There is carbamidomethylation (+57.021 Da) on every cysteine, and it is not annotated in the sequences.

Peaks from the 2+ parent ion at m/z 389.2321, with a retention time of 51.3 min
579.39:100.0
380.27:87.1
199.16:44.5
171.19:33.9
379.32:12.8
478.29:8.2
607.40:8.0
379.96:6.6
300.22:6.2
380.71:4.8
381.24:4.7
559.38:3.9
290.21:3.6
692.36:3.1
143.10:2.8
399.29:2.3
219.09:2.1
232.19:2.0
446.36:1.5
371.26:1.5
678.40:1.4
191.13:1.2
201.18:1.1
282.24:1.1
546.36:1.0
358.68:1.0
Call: VVTVFGR - 99%
Modifications: none
Elemental formula: C36H60N10O9
Matched intensity: 87%
Bonds covered: 4 of 6
From protein: Carboxylic ester hydrolase (AB1Y20_017621, A0AB34JN88)
Protein positions: 172-178
Organism: Prymnesium parvum
Measured neutral mass: 776.450 Da
Fragment ions:
a2: 171.19
b2: 199.16
y2: 232.19
b3-H2O: 282.24
y5++: 290.21
b3: 300.22
y3: 379.32
prec-H2O++: 380.27
b4: 399.29
y4: 478.29
b5: 546.36
y5: 579.39

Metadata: The specimen is from Prymnesium parvum. enzyme=trypsin. The fragmentation method was CID, and the measurements were made on Orbitrap Fusion. MS2 resolution: low (0.5 m/z tolerance).